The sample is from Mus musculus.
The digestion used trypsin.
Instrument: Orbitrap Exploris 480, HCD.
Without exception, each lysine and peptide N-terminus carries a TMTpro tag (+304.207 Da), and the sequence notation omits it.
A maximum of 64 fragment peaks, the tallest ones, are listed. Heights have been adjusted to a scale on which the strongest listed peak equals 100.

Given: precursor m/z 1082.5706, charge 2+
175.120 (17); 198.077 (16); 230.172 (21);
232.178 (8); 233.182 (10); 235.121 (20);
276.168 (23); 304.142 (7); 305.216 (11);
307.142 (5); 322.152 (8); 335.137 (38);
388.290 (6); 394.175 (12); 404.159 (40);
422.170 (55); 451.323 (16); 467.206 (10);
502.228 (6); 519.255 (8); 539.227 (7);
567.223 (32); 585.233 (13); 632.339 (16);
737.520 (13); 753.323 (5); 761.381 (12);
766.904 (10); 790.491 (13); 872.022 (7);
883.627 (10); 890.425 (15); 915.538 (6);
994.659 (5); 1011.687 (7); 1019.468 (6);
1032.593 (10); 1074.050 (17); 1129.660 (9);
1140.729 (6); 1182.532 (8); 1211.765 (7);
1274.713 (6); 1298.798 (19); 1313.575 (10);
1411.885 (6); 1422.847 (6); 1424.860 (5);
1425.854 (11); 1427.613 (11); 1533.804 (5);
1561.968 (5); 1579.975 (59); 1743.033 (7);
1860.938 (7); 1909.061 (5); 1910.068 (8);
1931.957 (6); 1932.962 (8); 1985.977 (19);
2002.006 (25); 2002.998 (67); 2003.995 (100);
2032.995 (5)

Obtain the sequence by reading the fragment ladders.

The precursor at m/z 1082.5706 with charge 2+ has a neutral mass of 2163.127 Da.

Series: y; read from: C-terminus; start: water plus a proton (19.018):
y1 175.120: +156.102 = R
y2 276.168: +101.048 = T
y4 519.255: +243.087 = a gap that fits D + Q, or E + N, or G + W (order open)
y5 632.339: +113.084 = L/I
y6 761.381: +129.042 = E
y7 890.425: +129.044 = E
y8 1019.468: +129.043 = E
y9 1182.532: +163.064 = Y
y10 1313.575: +131.043 = M
y11 1427.613: +114.038 = N
From the last y ion up to MH+: 736.52 = K(+304.21) with the terminal +304.21

Take a proton (1.007) as the start and read the b series from the N-terminus:
b1 737.520: +736.513 = K(+304.21) with the terminal +304.21
b? 1274.713: +537.193 = an unresolved gap

What the steps support is KNMYEEEL[243.087 Da]TR; they leave the rest open. L stands for leucine or isoleucine, which have the same mass.

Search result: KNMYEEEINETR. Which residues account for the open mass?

- NE: calculated 243.086, observed 243.087
Peptide mass: 2163.113 Da (calculated).

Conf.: secure
Peak labels: 175.120 is y1+ | 276.168 is y2+ | 305.216 is cleaved tag | 502.228 is y4-NH3+ | 519.255 is y4+ | 632.339 is y5+ | 737.520 is b1+ | 761.381 is y6+ | 766.904 is b7++ | 890.425 is y7+ | 1019.468 is y8+ | 1074.050 is precursor-NH3++ | 1182.532 is y9+ | 1274.713 is b5+ | 1313.575 is y10+ | 1427.613 is y11+